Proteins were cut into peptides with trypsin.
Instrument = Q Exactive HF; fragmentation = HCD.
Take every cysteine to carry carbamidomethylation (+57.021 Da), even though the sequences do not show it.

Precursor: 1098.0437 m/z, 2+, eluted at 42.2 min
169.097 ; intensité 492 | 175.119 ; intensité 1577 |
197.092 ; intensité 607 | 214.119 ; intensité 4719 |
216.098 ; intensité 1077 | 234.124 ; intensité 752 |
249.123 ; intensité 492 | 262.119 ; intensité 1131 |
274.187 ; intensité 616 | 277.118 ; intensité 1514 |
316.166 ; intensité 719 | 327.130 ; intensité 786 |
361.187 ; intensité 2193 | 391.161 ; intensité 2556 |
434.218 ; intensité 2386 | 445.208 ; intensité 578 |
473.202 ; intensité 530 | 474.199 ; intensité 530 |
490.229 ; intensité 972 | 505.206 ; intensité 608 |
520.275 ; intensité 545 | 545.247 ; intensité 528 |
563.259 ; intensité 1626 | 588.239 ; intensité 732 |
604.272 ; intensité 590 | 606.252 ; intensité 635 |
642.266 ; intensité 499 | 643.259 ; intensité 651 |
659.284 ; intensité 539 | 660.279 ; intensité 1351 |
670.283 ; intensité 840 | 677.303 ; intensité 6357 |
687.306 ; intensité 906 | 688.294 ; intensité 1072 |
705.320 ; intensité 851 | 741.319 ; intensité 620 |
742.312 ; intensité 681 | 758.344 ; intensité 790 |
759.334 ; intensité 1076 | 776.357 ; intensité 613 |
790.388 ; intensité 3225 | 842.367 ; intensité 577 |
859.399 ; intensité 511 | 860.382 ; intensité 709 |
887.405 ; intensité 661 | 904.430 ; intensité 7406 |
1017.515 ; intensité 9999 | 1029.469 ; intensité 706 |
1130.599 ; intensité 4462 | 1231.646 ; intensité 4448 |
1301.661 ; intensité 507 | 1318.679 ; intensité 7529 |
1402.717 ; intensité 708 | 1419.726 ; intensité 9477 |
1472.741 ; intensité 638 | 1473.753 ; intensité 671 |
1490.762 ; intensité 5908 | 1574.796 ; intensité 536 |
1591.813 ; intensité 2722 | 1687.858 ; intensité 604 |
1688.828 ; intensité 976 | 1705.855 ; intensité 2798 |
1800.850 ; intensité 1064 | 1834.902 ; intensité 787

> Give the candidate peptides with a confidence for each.
VNFENTATSTILNINECVR (99%)

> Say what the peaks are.
175.119 y1, 197.092 b2-NH3, 214.119 b2, 216.098 internal-NT, 234.124 internal-NF-CO, 249.123 internal-FE-CO, 262.119 internal-NF, 274.187 y2, 277.118 internal-FE, 361.187 b3, 391.161 internal-NFE, 434.218 y3, 473.202 b4-NH3, 490.229 b4, 505.206 internal-NFEN, 545.247 y4-H2O, 563.259 y4, 604.272 b5, 660.279 y5-NH3, 677.303 y5, 687.306 b6-H2O, 688.294 b6-NH3, 705.320 b6, 758.344 b7-H2O, 759.334 b7-NH3, 776.357 b7, 790.388 y6, 859.399 b8-H2O, 860.382 b8-NH3, 887.405 y7-NH3, 904.430 y7, 1017.515 y8, 1130.599 y9, 1231.646 y10, 1301.661 y11-NH3, 1318.679 y11, 1419.726 y12, 1472.741 y13-H2O, 1473.753 y13-H2O isotope, 1490.762 y13, 1574.796 y14-NH3, 1591.813 y14, 1687.858 y15-H2O, 1688.828 y15-NH3, 1705.855 y15, 1834.902 y16

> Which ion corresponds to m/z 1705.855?
What appears at m/z 1705.855 is y15, namely the last 15 residues (NTATSTILNINECVR), charge 1+.